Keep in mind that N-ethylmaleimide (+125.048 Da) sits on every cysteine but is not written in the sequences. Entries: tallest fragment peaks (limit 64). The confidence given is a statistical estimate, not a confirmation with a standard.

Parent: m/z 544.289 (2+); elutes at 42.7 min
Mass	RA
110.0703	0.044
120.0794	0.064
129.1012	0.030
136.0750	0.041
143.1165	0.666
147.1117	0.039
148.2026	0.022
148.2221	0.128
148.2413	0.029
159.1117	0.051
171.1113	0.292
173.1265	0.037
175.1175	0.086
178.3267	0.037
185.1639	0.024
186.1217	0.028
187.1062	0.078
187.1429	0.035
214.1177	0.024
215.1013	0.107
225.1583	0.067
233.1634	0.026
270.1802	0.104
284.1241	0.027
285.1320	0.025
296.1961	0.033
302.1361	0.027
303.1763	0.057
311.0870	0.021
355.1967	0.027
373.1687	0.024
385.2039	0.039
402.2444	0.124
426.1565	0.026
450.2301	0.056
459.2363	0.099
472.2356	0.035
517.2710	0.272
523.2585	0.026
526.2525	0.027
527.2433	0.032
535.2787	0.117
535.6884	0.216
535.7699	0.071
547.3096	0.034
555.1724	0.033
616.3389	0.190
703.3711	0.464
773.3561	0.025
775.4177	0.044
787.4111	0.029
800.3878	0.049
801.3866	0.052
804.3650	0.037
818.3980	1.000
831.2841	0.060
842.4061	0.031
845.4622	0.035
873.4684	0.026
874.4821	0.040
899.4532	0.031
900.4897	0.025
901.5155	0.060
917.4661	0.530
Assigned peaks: 818.3980 [y7], 143.1165 [a2], 917.4661 [y8], 703.3711 [y6], 171.1113 [b2], 517.2710 [y4], 616.3389 [y5], 402.2444 [y3], 535.2787 [precursor-18^2+], 215.1013 [internal-VN[Deamidated]], 270.1802 [b3], 459.2363 [y8^2+], 175.1175 [y1], 187.1062 [internal-SV], 535.7699 [precursor-17^2+], 303.1763 [y2], 450.2301 [y8-18^2+], 159.1117 [internal-SV-28], 800.3878 [y7-18], 385.2039 [b4], 472.2356 [b5], 899.4532 [y8-18], 302.1361 [internal-VN[Deamidated]S], 284.1241 [internal-VN[Deamidated]S-18]
ID: GIVN[Deamidated]SVDVQR
Assignment confidence: firm, 99%
PTMs: deamidation on N4 | Chemical formula: C45H78N14O17 | Theoretical neutral mass: 1086.5669 Da | Share of listed intensity explained: 73% | Bonds covered: 8 of 9 | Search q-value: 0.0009 | Neutral mass: 1086.563 Da | Order not shown by the fragments: G1-I2

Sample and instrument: Species listed for the study: Yarrowia lipolytica and Rhodotorula toruloides. Experimental condition: strain: IFO0880; material: cells; method: label-free data-dependent acquisition, Orbitrap Fusion Lumos. Peptides were generated by digestion with trypsin. Peptides were fragmented with HCD.